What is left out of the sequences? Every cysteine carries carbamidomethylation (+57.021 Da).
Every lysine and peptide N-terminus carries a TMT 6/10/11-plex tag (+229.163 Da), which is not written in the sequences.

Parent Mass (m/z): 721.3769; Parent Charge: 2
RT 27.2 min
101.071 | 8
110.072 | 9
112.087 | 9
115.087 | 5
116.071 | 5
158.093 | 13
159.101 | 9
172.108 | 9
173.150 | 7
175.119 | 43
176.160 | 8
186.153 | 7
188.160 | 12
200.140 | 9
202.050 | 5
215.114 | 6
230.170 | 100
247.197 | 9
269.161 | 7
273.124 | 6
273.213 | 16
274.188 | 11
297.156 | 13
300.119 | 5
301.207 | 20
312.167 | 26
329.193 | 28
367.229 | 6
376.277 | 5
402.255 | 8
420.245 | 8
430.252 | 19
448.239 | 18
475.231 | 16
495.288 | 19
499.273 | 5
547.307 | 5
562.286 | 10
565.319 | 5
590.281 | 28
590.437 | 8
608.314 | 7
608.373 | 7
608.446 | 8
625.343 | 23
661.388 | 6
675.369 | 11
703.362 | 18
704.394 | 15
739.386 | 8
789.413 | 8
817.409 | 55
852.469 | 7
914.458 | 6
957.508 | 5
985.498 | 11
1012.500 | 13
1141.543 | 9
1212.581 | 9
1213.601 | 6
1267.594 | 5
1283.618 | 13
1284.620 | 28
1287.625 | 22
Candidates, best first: {"AECLNPAQPGR": "99%"}
Mods: only the fixed ones
Formula: C57[13C]4H101N18[15N]O19S
Calculated monoisotopic mass: 1440.7346 Da
Precursor mass error: +3.2 ppm
From protein: Nidogen-1 (Nid1, P10493)
Organism: Mus musculus
Neutral mass: 1440.739 Da
Order not shown by the fragments: P9-G10
Assigned peaks:
cleaved tag	230.170
b5	817.409
y1	175.119
b3	590.281
y3	329.193
y3-NH3	312.167
y6	625.343
b1	301.207
b2	430.252
b4	703.362
a1	273.213
y9	1012.500
internal-PAQ	297.156
y1-NH3	158.093
b7	985.498
a4	675.369
a3	562.286
y10	1141.543
imm R-NH3	112.087
y7	739.386
a5	789.413
imm Q	101.071
a2	402.255
y6-NH3	608.314
y8	852.469
b6	914.458
y2-NH3	215.114
a7	957.508

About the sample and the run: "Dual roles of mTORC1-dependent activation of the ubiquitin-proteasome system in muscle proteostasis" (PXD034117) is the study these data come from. The biological source of the sample is Mus musculus. Sample details: material: skeletal muscle. Cleavage enzyme: trypsin. Acquisition was done on Q Exactive HF.